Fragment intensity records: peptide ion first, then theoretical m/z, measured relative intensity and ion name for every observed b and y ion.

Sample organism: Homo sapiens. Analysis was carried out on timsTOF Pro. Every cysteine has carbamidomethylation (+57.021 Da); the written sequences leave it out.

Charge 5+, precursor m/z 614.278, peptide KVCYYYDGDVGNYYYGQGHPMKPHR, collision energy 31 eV
228.1707 34 b2
388.2013 15 b3
409.2306 54 y3
537.3256 74 y4
544.2825 64 y9++
551.2646 30 b4
572.7933 100 y10++
654.3250 40 y11++
714.3279 36 b5
735.8566 56 y12++
765.4188 30 y6
817.3882 54 y13++
877.3913 27 b6
902.4777 8 y7
992.4182 26 b7
1164.4667 57 b9

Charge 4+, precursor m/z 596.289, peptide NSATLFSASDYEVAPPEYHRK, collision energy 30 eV
273.1194 49 b3
302.1717 57 y4++
303.2139 25 y2
374.1670 22 b4
415.2194 34 y6++
440.2728 12 y3
463.7458 92 y7++
487.2511 36 b5
499.2643 63 y8++
548.7985 37 y9++
603.3362 22 y4
613.3198 100 y10++
634.3195 36 b6
694.8515 38 y11++
721.3515 27 b7
732.3787 18 y5
752.3650 52 y12++
829.4315 55 y6
831.3995 26 y14++
874.9156 45 y15++
879.4207 35 b9
926.4843 75 y7
948.4498 50 y16++
997.5214 32 y8
1096.5898 28 y9

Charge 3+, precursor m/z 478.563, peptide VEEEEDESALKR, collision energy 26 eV
409.7220 100 y7++
416.2980 93 y3
487.2035 69 b4
487.3351 44 y4
574.3671 72 y5
603.2858 50 y10++
667.8071 30 y11++
703.4097 42 y6
818.4366 26 y7
947.4792 20 y8
1076.5219 30 y9

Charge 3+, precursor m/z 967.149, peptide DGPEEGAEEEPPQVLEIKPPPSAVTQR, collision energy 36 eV
399.1510 29 b4
476.7642 89 y9++
528.1936 57 b5
585.2151 68 b6
656.2522 37 b7
661.8750 76 y12++
758.4155 53 y7
785.2948 40 b8
855.4683 33 y8
914.3374 8 b9
929.0333 100 y17++
952.5211 55 y9
993.5546 28 y18++
1043.3800 29 b10
1058.0758 72 y19++
1122.5972 43 y20++
1186.6265 45 y22++
1251.1477 27 y23++

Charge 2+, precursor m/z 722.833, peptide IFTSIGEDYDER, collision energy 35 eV
261.1598 65 b2
304.1616 50 y2
362.2074 58 b3
419.1885 67 y3
449.2395 24 b4
562.3235 29 b5
582.2518 46 y4
619.3450 31 b6
697.2787 53 y5
826.3214 100 y6
863.4146 15 b8
883.3428 83 y7
996.4269 49 y8
1083.4589 38 y9
1184.5066 63 y10

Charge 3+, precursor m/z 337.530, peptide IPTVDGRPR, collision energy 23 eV
243.1508 100 y4++
272.1717 47 y2
350.1985 37 y6++
400.7223 98 y7++
428.2728 55 y3
449.2487 38 y8++
485.2943 76 y4
583.3086 55 b6
600.3212 52 y5
699.3896 48 y6

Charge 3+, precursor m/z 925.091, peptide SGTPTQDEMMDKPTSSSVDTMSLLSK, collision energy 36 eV
347.2289 72 y3
460.3130 43 y4
547.3450 46 y5
572.2675 100 b6
678.3398 44 y13++
678.3855 98 y6
687.2944 48 b7
726.8661 50 y14++
779.4332 47 y7
790.9136 30 y15++
848.4271 48 y16++
894.4601 75 y8
913.9473 36 y17++
947.3775 50 b9
993.5285 40 y9
1080.5605 43 y10
1101.5023 28 y20++
1264.5819 52 y23++

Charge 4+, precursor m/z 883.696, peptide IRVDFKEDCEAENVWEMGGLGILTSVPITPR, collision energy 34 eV
583.3562 100 y5
631.3562 94 b5
682.4246 81 y6
769.4567 33 y7
870.5043 58 y8
983.5884 20 y9
1076.4773 47 b17++
1133.4988 88 b19++